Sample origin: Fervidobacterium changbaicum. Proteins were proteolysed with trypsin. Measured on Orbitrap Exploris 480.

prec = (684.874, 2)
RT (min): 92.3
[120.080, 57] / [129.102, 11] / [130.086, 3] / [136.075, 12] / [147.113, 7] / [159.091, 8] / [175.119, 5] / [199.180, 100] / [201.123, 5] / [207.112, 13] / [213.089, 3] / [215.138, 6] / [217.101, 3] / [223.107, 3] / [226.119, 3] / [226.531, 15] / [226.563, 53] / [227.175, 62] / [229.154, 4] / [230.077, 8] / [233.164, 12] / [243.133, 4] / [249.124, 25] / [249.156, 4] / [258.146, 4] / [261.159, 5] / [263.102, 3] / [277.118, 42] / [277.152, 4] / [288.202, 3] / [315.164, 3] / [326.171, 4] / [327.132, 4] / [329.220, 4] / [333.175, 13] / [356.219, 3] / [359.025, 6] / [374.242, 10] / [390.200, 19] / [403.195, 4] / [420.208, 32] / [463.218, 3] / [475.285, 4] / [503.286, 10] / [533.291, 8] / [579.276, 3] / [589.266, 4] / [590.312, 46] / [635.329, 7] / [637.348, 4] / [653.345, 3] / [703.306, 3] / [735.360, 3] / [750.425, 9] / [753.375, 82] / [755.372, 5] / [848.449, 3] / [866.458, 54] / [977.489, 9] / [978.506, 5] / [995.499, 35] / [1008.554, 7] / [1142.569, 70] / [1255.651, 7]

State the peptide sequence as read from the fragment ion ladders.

The precursor m/z of 684.874 at charge 2+ translates to a neutral mass of 1367.733 Da.

Start at 19.018 (water plus a proton) and follow the y series from the C-terminus:
y1 147.113: +128.095 = K
y 333.175: +186.062 = a mass that would fit W, or A + D, or E + G
y 420.208: +87.033 = S
y 533.291: +113.083 = L/I
y 590.312: +57.021 = G
y 753.375: +163.063 = Y
y 866.458: +113.083 = L/I
y 995.499: +129.041 = E
y 1142.569: +147.070 = F
y 1255.651: +113.082 = L/I
Whole peptide (MH+) minus the last y ion: 113.09 = L/I

b ions in order from the N-terminus, measured from a proton (1.007):
b2 227.175: +226.168 = perhaps L/I + L/I
b3 374.242: +147.067 = F
b4 503.286: +129.044 = E

Together the steps give LLFELYGLS{186.062}K, with each open stretch written as its mass. Any L could be I.

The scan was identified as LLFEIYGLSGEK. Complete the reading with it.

186.062 = GE (calculated 186.064)
The peptide's calculated mass is 1367.734 Da.

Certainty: high, 99%
Assignments: 120.080 -> immonium F, 129.102 -> y1-H2O, 130.086 -> y1-NH3, 136.075 -> immonium Y, 147.113 -> y1, 199.180 -> a2, 201.123 -> internal LS, 215.138 -> internal EI-CO, 227.175 -> b2, 233.164 -> internal LF-CO, 243.133 -> internal EI, 249.124 -> internal FE-CO, 258.146 -> y2-H2O, 261.159 -> internal LF, 277.118 -> internal FE, 277.152 -> internal IY, 315.164 -> y3-H2O, 333.175 -> y3, 374.242 -> b3, 390.200 -> internal LFE, 420.208 -> y4, 463.218 -> internal EIYG, 503.286 -> b4, 533.291 -> y5, 590.312 -> y6, 735.360 -> y7-H2O, 753.375 -> y7, 848.449 -> y8-H2O, 866.458 -> y8, 977.489 -> y9-H2O, 995.499 -> y9, 1142.569 -> y10, 1255.651 -> y11